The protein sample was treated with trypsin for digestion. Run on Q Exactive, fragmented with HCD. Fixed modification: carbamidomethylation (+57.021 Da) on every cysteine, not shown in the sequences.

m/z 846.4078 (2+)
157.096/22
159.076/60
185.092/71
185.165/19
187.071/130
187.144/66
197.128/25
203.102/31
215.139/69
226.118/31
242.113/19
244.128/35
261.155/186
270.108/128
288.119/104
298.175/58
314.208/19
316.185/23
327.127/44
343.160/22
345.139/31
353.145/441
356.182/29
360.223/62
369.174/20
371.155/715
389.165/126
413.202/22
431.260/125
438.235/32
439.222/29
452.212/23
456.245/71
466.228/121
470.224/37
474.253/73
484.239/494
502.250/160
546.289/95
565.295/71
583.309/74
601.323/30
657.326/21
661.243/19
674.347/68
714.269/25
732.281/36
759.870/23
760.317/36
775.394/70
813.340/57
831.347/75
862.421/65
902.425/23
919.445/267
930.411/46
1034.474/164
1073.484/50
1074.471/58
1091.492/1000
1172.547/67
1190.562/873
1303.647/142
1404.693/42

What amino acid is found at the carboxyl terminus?
It is lysine (K).

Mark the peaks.
int VG (157.096); a2 (159.076); int TT-H2O (185.092); b2 (187.071); int TI-CO (187.144); int TI-H2O (197.128); int TT (203.102); int TI (215.139); y2-NH3 (244.128); y2 (261.155); b3-H2O (270.108); b3 (288.119); int TTI-H2O (298.175); int TIV (314.208); int TTI (316.185); int TQD-H2O (327.127); int TQD (345.139); y3 (360.223); b4-H2O (371.155); b4 (389.165); y4 (431.260); a5 (474.253); b5-H2O (484.239); b5 (502.250); y5 (546.289); b6-H2O (583.309); b6 (601.323); y6 (674.347); y7 (775.394); y8 (862.421); y9-NH3 (902.425); y9 (919.445); y10 (1034.474); y11-H2O (1073.484); y11-NH3 (1074.471); y11 (1091.492); y12-H2O (1172.547); y12 (1190.562); y13 (1303.647); y14 (1404.693)

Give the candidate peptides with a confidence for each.
DATTIVGDGSTQDAVNK
Posterior probability: 0.99

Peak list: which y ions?
y2, y3, y4, y5, y6, y7, y8, y9, y10, y11, y12, y13 and y14.

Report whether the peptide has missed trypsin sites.
None.

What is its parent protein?
Chaperonin 60 subunit beta 2, chloroplastic (LOC104237729, A0A1U7XDU4, Nicotiana sylvestris), residues 381 to 397 (not unique: other genes encoding it, 1).

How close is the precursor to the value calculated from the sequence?
The calculated m/z is 846.4078, so the error is 0.0 ppm.